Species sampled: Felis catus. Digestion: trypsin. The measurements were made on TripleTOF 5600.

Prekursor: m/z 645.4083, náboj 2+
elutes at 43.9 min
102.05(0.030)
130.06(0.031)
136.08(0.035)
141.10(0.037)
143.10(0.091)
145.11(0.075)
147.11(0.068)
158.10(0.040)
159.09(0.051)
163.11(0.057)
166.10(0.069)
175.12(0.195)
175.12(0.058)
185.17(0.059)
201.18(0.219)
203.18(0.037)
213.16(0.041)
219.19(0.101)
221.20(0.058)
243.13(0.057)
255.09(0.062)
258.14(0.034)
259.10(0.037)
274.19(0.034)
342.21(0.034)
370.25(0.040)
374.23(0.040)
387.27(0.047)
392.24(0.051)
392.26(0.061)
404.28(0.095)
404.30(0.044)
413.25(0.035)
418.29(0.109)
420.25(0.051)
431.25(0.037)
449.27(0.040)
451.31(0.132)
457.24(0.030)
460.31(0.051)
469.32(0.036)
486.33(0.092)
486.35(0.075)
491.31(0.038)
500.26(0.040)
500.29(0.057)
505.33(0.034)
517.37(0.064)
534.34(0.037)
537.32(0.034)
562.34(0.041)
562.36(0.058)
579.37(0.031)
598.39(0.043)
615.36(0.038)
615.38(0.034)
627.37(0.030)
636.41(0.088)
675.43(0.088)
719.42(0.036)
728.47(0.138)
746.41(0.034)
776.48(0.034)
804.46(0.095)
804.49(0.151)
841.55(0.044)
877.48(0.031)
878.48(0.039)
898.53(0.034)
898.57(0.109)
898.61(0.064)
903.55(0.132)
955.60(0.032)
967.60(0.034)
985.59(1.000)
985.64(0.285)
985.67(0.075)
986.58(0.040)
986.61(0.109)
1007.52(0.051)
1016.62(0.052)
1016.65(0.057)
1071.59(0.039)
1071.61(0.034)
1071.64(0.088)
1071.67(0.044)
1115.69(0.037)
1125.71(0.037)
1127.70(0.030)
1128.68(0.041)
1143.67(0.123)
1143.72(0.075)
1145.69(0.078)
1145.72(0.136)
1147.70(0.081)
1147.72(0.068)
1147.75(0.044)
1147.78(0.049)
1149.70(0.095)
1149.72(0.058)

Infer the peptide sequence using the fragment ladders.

The precursor ion at m/z 645.4083 carries charge 2+, so its neutral mass is 1288.802 Da.

From the C-terminus, the y series, with water plus one proton (19.018) as its origin:
y1 175.12: +156.10 = R
y2 274.19: +99.07 = V
y3 387.27: +113.08 = L/I
y5 615.38: +228.11 = tentatively D + L/I, or E + V, or M + P, order unknown
y6 728.47: +113.09 = L/I
y7 841.55: +113.08 = L/I
y8 898.57: +57.02 = G
MH+ minus the last y ion: 391.24 = S with the terminal +304.21

Start at 1.007 (a proton) and follow the b series from the N-terminus:
b2 449.27: +448.26 = tentatively G + S, after taking off the terminal +304.21, order unknown
b3 562.36: +113.09 = L/I
b4 675.43: +113.07 = L/I
b6 903.55: +228.12 = tentatively D + L/I, or E + V, order unknown
b7 1016.62: +113.07 = L/I
b8 1115.69: +99.07 = V
End of the b ladder to MH+ - H2O: 156.11 = R

From these steps alone: [iTRAQ8plex]-SGLL[228.12 Da]LVR. L is written for L/I.

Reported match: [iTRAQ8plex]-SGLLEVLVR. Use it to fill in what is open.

- EV: calculated 228.111, observed 228.12
Its calculated mass is 1288.802 Da, and the precursor gives 1288.802.

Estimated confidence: very strong
Fragment assignments: 102.05 E immonium; 175.12 y1; 274.19 y2; 370.25 y3-NH3; 387.27 y3; 431.25 b2-H2O; 449.27 b2; 469.32 y4-NH3; 562.36 b3; 615.38 y5; 636.41 prec-H2O^2; 675.43 b4; 728.47 y6; 776.48 a5; 804.49 b5; 841.55 y7; 898.57 y8; 903.55 b6; 1016.62 b7; 1115.69 b8